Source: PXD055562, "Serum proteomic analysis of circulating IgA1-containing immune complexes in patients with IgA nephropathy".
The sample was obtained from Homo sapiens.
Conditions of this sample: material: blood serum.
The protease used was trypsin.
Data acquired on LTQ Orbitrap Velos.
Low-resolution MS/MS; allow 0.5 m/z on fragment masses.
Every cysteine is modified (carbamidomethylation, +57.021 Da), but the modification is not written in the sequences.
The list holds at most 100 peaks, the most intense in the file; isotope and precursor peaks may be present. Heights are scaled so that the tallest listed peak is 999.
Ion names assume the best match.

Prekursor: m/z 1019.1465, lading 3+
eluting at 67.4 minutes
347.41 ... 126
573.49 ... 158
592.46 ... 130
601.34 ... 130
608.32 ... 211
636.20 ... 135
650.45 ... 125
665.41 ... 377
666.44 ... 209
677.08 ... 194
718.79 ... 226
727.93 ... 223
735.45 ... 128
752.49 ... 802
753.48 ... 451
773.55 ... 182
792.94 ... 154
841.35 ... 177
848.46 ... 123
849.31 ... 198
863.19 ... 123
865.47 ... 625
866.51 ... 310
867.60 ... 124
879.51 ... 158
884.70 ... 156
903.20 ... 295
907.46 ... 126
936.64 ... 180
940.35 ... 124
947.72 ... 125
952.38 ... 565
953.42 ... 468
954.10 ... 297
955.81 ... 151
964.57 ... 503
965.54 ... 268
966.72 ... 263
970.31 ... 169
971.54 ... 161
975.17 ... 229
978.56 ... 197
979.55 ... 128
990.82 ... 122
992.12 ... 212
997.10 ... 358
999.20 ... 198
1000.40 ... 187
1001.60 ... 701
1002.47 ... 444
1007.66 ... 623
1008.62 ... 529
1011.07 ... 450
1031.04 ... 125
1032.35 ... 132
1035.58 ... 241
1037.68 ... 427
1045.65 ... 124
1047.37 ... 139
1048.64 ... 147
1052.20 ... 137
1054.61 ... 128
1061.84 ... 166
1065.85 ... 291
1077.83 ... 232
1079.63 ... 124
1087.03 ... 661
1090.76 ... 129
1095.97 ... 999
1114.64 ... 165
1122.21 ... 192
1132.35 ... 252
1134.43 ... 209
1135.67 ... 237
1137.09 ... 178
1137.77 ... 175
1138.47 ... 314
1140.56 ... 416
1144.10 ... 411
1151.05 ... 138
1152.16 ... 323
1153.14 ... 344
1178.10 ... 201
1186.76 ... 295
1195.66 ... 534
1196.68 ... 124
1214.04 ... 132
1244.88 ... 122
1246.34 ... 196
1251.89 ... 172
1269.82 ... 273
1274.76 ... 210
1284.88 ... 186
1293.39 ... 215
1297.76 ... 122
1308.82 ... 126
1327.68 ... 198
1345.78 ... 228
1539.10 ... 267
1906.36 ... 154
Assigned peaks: 665.41 y5, 752.49 y6, 865.47 y7, 964.57 y8, 1251.89 y11, 841.35 y22+++, 1095.97 b20++, 1152.16 b21++, 1195.66 b22++, 848.46 y7-NH3, 1045.65 y9-H2O, 1186.76 b22-H2O++, 666.44 y5 13C, 753.48 y6 13C, 866.51 y7 13C, 965.54 y8 13C
Putative peptide: ALYDAELSQMQTHISDTSVVLSM(ox)DNNR selected as M+1
Confidence in the match: 45%
Other candidates: ALYDAELSQ(deam)MQTHISDTSVVLSM(ox)DNNR, 40%
Deamidation and a 13C precursor both add about 1 Da.
Precursor neutral mass: 3054.418 Da (M+1 peak)